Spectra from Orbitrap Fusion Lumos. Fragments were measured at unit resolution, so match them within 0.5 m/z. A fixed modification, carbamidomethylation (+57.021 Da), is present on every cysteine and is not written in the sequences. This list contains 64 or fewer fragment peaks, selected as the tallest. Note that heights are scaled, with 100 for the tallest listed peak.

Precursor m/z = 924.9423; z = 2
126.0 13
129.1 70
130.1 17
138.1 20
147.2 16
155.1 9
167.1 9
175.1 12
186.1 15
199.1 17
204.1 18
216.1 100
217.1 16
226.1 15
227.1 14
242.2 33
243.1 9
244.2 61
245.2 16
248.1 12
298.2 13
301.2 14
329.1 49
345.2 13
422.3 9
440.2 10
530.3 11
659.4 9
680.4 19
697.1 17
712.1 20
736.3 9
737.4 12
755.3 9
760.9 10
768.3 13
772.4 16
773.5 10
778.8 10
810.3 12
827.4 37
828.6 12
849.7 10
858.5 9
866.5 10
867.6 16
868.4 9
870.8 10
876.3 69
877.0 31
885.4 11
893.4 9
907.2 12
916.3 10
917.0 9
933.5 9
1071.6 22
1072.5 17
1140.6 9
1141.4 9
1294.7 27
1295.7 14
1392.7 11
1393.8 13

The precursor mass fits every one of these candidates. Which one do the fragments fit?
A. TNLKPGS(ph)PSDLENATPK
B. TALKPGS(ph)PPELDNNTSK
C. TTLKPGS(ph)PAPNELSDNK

(A)
Totals of matched b and y ions: 14 for A, 1 for B and 4 for C.

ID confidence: secure
Peak identities:
129.1	y1-H2O
147.2	y1
199.1	b2-NH3
216.1	b2
226.1	y2-H2O
244.2	y2
301.2	a3
329.1	b3
345.2	y3
440.2	b4-NH3
530.3	y5
659.4	y6
680.4	b7-H3PO4
697.1	y13++
712.1	y14-H3PO4++
760.9	y14++
772.4	y7
773.5	y7 isotope
876.3	precursor-H3PO4++
1071.6	y10
1072.5	y10 isotope
1140.6	y11-H3PO4
1294.7	y13-H3PO4
1295.7	y13-H3PO4 isotope
1392.7	y13
1393.8	y13 isotope